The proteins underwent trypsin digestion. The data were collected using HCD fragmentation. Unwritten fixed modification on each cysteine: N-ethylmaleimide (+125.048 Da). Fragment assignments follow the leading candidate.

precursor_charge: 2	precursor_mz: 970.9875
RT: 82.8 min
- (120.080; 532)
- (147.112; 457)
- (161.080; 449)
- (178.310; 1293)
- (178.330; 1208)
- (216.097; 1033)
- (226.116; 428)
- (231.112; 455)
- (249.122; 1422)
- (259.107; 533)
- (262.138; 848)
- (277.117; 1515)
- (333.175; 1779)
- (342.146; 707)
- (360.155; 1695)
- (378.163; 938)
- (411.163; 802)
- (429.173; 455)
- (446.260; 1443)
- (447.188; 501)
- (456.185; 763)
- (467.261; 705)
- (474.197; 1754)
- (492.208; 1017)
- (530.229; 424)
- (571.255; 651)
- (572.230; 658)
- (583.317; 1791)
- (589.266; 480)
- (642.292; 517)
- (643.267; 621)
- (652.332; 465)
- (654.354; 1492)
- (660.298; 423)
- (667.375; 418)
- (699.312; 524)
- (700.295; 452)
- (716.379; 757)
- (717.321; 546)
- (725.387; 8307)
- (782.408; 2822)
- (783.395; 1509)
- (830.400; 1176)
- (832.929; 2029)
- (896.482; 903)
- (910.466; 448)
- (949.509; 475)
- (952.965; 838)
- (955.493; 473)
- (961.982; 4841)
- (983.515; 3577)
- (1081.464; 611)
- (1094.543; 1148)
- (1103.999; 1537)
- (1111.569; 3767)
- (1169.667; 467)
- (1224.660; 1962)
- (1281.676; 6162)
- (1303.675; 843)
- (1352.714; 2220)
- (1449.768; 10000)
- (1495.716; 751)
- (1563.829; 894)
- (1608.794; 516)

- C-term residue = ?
  Lysine [K].

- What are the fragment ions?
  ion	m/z
y1	147.112
y2	262.138
y3	333.175
y4	446.260
y5	583.317
y6	654.354
y7	783.395
y8	896.482
y9	983.515
y10	1111.569
y11	1224.660
y12	1281.676
y13	1352.714
y14	1449.768
y14²⁺	725.387
y15²⁺	782.408
y16²⁺	832.929
b2	277.117
b3	378.163
b4	492.208
b5	589.266
b6	660.298
b7	717.321
b8	830.400
b14	1495.716
b15	1608.794
y10-NH3	1094.543
y14-H2O²⁺	716.379
b2-H2O	259.107
b3-H2O	360.155
b4-H2O	474.197
b5-H2O	571.255
b5-NH3	572.230
b6-H2O	642.292
b6-NH3	643.267
b7-H2O	699.312
b7-NH3	700.295
a2	249.122
p-H2O²⁺	961.982
internal TN	216.097
internal PAG	226.116
internal PAGLQ	467.261
imm(F)	120.080

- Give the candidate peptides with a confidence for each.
  EFTNPAGLQSLEAHLADK
Estimated confidence: secure, 99%
Other possibilities: nothing close

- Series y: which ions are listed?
  y1, y2, y3, y4, y5, y6, y7, y8, y9, y10, y11, y12, y13, y14, y15 and y16.

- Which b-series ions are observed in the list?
  b2, b3, b4, b5, b6, b7, b8, b14 and b15.

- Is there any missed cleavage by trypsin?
  There are none.

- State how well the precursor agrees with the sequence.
  The error is -1.8 ppm, given a calculated m/z of 970.9893.